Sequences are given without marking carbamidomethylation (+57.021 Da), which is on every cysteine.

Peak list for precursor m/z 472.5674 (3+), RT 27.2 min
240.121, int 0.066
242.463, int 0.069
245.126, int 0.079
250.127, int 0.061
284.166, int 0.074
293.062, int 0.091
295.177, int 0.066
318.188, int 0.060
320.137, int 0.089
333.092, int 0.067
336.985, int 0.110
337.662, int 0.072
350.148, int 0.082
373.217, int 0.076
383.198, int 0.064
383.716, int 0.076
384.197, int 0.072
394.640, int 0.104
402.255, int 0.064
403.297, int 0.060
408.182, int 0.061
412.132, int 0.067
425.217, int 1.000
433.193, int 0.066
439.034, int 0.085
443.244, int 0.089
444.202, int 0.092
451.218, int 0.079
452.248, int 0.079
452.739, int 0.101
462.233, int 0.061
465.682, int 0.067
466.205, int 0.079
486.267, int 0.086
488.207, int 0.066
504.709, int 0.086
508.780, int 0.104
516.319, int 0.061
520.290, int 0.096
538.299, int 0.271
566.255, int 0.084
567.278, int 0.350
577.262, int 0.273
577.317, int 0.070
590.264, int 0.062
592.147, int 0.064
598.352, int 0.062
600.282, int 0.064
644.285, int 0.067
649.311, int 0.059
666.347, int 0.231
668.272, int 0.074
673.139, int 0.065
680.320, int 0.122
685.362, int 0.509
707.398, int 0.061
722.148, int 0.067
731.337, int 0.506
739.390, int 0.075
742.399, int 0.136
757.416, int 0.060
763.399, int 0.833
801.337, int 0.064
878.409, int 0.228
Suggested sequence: FKGEDPGFIYSR
Confidence: 90%
Monoisotopic mass: 1414.6881 Da
Precursor error: -5.5 ppm
Intensity explained: 39%
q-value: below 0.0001
Protein match: O-succinylhomoserine sulfhydrylase (metZ, Q57F53)
Species: Brucella abortus
Precursor neutral mass: 1414.680 Da
Residues the ladder does not order: F1-E4, Y10-R12
Marked peaks:
240.121, int 0.066 unknown
242.463, int 0.069 unknown
245.126, int 0.079 y2-NH3
250.127, int 0.061 unknown
284.166, int 0.074 unknown
293.062, int 0.091 unknown
295.177, int 0.066 unknown
318.188, int 0.060 unknown
320.137, int 0.089 unknown
333.092, int 0.067 unknown
336.985, int 0.110 unknown
337.662, int 0.072 b6 2+
350.148, int 0.082 unknown
373.217, int 0.076 unknown
383.198, int 0.064 unknown
383.716, int 0.076 unknown
384.197, int 0.072 unknown
394.640, int 0.104 unknown
402.255, int 0.064 unknown
403.297, int 0.060 unknown
408.182, int 0.061 y3-NH3
412.132, int 0.067 unknown
425.217, int 1.000 y3
433.193, int 0.066 unknown
439.034, int 0.085 unknown
443.244, int 0.089 unknown
444.202, int 0.092 unknown
451.218, int 0.079 unknown
452.248, int 0.079 unknown
452.739, int 0.101 unknown
462.233, int 0.061 b4
465.682, int 0.067 unknown
466.205, int 0.079 unknown
486.267, int 0.086 unknown
488.207, int 0.066 unknown
504.709, int 0.086 unknown
508.780, int 0.104 unknown
516.319, int 0.061 unknown
520.290, int 0.096 y4-H2O
538.299, int 0.271 y4
566.255, int 0.084 unknown
567.278, int 0.350 unknown
577.262, int 0.273 b5
577.317, int 0.070 unknown
590.264, int 0.062 unknown
592.147, int 0.064 unknown
598.352, int 0.062 unknown
600.282, int 0.064 unknown
644.285, int 0.067 unknown
649.311, int 0.059 unknown
666.347, int 0.231 unknown
668.272, int 0.074 unknown
673.139, int 0.065 unknown
680.320, int 0.122 unknown
685.362, int 0.509 y5
707.398, int 0.061 unknown
722.148, int 0.067 unknown
731.337, int 0.506 b7
739.390, int 0.075 unknown
742.399, int 0.136 y6
757.416, int 0.060 unknown
763.399, int 0.833 unknown
801.337, int 0.064 unknown
878.409, int 0.228 b8

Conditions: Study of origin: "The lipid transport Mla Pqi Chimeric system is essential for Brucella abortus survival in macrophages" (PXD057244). In terms of species, the sample is from Brucella abortus. Recorded for this sample: material: cell lysate; extract: Strep-tag affinity pull-down of MpcA (MagStrep XT beads). Enzymatic digestion was performed using trypsin. Note that the instrument was timsTOF Pro.